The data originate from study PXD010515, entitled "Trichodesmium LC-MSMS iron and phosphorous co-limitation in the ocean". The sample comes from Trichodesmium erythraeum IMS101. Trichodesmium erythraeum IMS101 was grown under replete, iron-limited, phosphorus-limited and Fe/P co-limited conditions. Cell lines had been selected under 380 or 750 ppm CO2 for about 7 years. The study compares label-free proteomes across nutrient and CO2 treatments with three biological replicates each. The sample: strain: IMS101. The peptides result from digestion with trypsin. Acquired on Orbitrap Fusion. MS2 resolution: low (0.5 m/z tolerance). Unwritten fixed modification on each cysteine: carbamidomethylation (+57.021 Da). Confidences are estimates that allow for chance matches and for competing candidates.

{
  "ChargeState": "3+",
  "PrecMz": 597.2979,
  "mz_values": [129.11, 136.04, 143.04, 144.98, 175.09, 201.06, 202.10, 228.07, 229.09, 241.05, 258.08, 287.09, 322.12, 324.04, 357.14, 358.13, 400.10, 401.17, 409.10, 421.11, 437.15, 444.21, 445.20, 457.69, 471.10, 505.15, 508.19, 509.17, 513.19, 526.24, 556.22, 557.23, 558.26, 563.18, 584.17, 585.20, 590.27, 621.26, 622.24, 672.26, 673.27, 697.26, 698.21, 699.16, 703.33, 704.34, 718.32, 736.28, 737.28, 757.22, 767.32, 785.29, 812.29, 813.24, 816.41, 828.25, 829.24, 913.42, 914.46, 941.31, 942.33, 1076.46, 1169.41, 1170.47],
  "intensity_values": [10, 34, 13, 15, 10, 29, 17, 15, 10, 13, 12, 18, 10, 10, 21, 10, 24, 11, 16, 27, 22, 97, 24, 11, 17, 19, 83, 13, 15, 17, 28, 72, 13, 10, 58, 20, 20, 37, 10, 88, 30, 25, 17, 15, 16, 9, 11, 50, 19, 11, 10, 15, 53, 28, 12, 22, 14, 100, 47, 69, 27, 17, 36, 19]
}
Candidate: IADHFIDELDLSVM[+15.9949]R (prob. 99%)
Mods: oxidation on M14
Intensity explained: 39%
Cleavages seen: 11 of 14
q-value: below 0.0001
Species: Trichodesmium erythraeum
Annotated peaks: 175.09 is y1; 322.12 is y2; 421.11 is y3; 508.19 is y4; 621.26 is y5; 736.28 is y6; 437.15 is b4; 584.17 is b5; 697.26 is b6; 812.29 is b7; 941.31 is b8; 471.10 is b8^2+; 1169.41 is b10; 409.10 is a4; 556.22 is a5; 509.17 is y4 13C; 622.24 is y5 13C; 737.28 is y6 13C; 813.24 is b7 13C; 942.33 is b8 13C; 1170.47 is b10 13C